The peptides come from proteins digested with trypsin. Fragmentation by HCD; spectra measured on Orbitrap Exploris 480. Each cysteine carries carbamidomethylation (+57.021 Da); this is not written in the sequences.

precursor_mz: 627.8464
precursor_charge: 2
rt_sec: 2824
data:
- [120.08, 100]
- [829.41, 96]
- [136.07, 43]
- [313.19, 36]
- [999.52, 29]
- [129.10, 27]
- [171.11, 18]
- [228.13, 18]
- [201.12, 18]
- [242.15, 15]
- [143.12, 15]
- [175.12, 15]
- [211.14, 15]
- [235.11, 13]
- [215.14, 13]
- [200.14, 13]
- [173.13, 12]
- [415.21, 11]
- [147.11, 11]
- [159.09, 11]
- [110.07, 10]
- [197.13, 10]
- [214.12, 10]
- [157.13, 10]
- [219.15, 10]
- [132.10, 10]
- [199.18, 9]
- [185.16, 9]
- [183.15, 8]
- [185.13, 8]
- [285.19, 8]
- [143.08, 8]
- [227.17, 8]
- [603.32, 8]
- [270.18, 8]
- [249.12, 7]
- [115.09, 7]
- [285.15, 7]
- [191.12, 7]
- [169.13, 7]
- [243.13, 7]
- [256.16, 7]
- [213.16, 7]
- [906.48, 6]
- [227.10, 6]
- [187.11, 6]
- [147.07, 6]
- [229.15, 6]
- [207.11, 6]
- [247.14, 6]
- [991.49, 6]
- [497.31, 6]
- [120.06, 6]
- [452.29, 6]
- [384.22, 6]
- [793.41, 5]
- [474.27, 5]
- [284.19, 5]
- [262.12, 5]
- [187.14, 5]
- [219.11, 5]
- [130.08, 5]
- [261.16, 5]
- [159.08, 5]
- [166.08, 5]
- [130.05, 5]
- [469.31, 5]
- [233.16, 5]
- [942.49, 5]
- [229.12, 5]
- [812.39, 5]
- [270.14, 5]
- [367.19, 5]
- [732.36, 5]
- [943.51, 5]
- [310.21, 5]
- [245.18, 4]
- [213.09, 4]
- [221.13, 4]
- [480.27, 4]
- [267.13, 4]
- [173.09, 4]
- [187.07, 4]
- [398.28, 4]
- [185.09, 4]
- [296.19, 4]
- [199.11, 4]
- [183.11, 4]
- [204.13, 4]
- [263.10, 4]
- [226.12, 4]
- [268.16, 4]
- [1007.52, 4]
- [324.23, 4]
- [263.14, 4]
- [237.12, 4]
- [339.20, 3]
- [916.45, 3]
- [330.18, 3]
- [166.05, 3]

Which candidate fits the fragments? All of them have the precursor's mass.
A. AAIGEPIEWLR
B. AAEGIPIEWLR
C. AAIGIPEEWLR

Chosen: C (AAIGIPEEWLR).

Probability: 99%
Fragment annotation: a2 (115.09) | b2 (143.08) | imm(W) (159.09) | y1 (175.12) | internal AIG (242.15) | b3 (256.16) | internal GIP (268.16) | internal IGI (284.19) | a4 (285.19) | b4 (313.19) | y6^2+ (415.21) | y3 (474.27) | y4 (603.32) | y5 (732.36) | y6-NH3 (812.39) | y6 (829.41) | y7 (942.49) | y8 (999.52)